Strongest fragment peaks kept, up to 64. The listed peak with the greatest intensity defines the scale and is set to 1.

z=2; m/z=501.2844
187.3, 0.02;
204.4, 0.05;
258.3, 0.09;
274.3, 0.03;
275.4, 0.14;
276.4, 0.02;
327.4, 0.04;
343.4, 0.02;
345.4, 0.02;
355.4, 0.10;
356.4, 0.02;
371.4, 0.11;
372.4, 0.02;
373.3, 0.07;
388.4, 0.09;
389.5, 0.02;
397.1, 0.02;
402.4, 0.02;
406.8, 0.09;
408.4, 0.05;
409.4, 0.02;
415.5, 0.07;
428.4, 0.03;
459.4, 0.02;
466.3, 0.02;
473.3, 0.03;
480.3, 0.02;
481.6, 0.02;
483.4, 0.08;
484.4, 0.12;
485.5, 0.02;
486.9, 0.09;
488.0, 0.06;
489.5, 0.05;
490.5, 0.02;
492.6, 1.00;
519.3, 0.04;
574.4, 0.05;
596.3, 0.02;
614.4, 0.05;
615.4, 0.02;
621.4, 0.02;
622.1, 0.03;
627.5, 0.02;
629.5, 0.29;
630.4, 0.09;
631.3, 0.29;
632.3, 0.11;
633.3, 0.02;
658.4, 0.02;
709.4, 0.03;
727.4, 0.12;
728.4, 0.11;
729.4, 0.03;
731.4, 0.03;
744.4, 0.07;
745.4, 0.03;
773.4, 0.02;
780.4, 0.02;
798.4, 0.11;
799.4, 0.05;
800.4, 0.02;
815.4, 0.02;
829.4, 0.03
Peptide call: GDTVQIIAGK
Confidence: 99%
Modifications: none
Elemental formula: C43H76N12O15
Theoretical neutral mass: 1000.5553 Da
Error: -1.1 ppm
Explained intensity: 63%
Bonds covered: 6 of 9
Protein match: KOW domain-containing protein (CHLRE_16g652550v5, A8J9D9)
Location: 73-82
Organism: Chlamydomonas reinhardtii
Observed mass: 1000.554 Da
Order not shown by the fragments: G1-D2, Q5-I6, G9-K10
Identified fragments:
* 204.4 = y2
* 275.4 = y3
* 388.4 = y4
* 629.5 = y6
* 415.5 = y8^2
* 274.3 = b3
* 373.3 = b4
* 614.4 = b6
* 727.4 = b7
* 798.4 = b8
* 187.3 = y2-NH3
* 258.3 = y3-NH3
* 371.4 = y4-NH3
* 355.4 = b4-H2O
* 709.4 = b7-H2O
* 780.4 = b8-H2O
* 483.4 = b5-H2O or y5-H2O
* 484.4 = y5-NH3 or b5-NH3
* 492.6 = precursor-H2O^2
* 356.4 = b4-H2O+i
* 372.4 = y4-NH3+i
* 389.5 = y4+i
* 615.4 = b6+i
* 630.4 = y6+i
* 799.4 = b8+i

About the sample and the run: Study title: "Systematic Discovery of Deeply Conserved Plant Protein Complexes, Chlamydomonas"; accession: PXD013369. The sample under study is from Chlamydomonas reinhardtii. Sample conditions: run type: fraction series; material: whole cells; fraction: 50. Digested with trypsin. Fragmented using CID. Fragments were measured at unit resolution, so match them within 0.5 m/z.